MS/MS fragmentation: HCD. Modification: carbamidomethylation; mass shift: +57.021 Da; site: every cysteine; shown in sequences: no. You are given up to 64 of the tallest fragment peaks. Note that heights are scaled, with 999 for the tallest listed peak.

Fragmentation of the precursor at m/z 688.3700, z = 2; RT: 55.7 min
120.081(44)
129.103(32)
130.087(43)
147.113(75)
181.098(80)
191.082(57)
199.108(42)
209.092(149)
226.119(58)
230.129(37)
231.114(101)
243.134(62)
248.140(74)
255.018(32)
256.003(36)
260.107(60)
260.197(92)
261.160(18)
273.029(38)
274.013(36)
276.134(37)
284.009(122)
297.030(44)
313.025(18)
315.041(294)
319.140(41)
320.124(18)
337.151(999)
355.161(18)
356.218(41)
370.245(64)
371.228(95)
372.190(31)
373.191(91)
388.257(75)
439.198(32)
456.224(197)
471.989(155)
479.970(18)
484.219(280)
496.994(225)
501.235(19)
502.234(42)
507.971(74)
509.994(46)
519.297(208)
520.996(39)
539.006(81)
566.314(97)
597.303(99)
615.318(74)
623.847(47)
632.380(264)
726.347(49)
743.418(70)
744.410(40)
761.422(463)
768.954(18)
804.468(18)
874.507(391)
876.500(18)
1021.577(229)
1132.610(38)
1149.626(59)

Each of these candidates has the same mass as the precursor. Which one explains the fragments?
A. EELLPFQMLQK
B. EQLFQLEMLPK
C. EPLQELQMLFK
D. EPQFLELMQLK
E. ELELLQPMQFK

(D)
How many b and y ions does each candidate match? 4 for A, 2 for B, 3 for C, 13 for D and 3 for E.

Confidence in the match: 0.99
Peak annotations: b3-H2O at 337.151, y6 at 761.422, y7 at 874.507, b4-H2O at 484.219, y5 at 632.380, y8 at 1021.577, y4 at 519.297, b2-H2O at 209.092, b5-H2O at 597.303, y9-H2O 2+ at 566.314, y3-NH3 at 371.228, y2 at 260.197, LMQ internal at 373.191, y3 at 388.257, y1 at 147.113, QF-CO internal at 248.140, b5 at 615.318, y6-H2O at 743.418, y3-H2O at 370.245, LE internal at 243.134, MQ internal at 260.107, y9 at 1149.626, PQ internal at 226.119, b6-H2O at 726.347, y10 2+ at 623.847, immonium F at 120.081, y1-NH3 at 130.087, a2 at 199.108, b4 at 502.234, LEL internal at 356.218, y9-NH3 at 1132.610, QF internal at 276.134, y1-H2O at 129.103, b3 at 355.161, FL internal at 261.160